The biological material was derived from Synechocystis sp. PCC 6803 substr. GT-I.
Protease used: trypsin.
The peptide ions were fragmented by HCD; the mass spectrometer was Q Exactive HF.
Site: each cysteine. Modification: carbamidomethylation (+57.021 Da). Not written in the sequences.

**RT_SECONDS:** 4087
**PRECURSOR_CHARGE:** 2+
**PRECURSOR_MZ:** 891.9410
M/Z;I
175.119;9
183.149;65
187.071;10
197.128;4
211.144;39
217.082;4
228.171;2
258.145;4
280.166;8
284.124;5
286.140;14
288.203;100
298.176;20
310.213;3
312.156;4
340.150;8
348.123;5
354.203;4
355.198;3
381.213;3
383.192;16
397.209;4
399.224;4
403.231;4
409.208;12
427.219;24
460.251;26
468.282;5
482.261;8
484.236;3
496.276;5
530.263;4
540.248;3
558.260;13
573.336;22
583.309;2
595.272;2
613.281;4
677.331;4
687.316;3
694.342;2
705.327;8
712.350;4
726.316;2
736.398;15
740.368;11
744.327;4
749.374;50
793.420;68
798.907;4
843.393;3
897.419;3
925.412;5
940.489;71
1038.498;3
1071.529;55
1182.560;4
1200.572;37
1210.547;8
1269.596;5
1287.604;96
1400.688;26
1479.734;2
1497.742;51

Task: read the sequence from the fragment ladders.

Precursor m/z 891.9410, charge 2+, neutral mass 1781.867 Da.

y series read C-terminus first; origin at water plus a proton (19.018):
y1 175.119: +156.101 = R
y2 288.203: +113.084 = L/I
y3 403.231: +115.028 = D
y4 460.251: +57.020 = G
y5 573.336: +113.085 = L/I
y6 736.398: +163.062 = Y
y7 793.420: +57.022 = G
y8 940.489: +147.069 = F
y9 1071.529: +131.040 = M
y10 1200.572: +129.043 = E
y11 1287.604: +87.032 = S
y12 1400.688: +113.084 = L/I
y13 1497.742: +97.054 = P
Taking the last y ion from MH+ leaves 285.13 = a gap that could be E + R, or V + W

b ladder from the N-terminus, baseline proton = 1.007:
b ion 187.071: +186.064 = a gap that could be W, or A + D, or E + G
b ion 286.140: +99.069 = V
b ion 383.192: +97.052 = P
b ion 496.276: +113.084 = L/I
b ion 583.309: +87.033 = S
b ion 712.350: +129.041 = E
b ion 843.393: +131.043 = M
b ion 1210.547: +367.154 = an unassigned stretch

Partial sequence: <186.064>VPLSEMFGYLGDLR. Leu and Ile weigh the same, so both are written L.

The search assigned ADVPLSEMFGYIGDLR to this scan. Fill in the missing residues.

AD weighs 186.064, for the gap of 186.064.
The peptide's calculated mass is 1781.866 Da.

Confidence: 99%
Peak identities: 175.119 [y1], 183.149 [PL-CO internal], 187.071 [b2], 197.128 [VP internal], 211.144 [PL internal], 217.082 [SE internal], 258.145 [a3], 280.166 [PLS-H2O internal], 286.140 [b3], 288.203 [y2], 298.176 [PLS internal], 310.213 [VPL internal], 312.156 [DVP internal], 348.123 [SEM internal], 355.198 [a4], 383.192 [b4], 399.224 [IGDL internal], 403.231 [y3], 427.219 [PLSE internal], 460.251 [y4], 468.282 [a5], 496.276 [b5], 558.260 [PLSEM internal], 573.336 [y5], 583.309 [b6], 694.342 [b7-H2O], 705.327 [PLSEMF internal], 712.350 [b7], 736.398 [y6], 740.368 [y13-H2O(2+)], 749.374 [y13(2+)], 793.420 [y7], 798.907 [y14(2+)], 843.393 [b8], 940.489 [y8], 1071.529 [y9], 1182.560 [y10-H2O], 1200.572 [y10], 1210.547 [b11], 1269.596 [y11-H2O], 1287.604 [y11], 1400.688 [y12], 1479.734 [y13-H2O], 1497.742 [y13]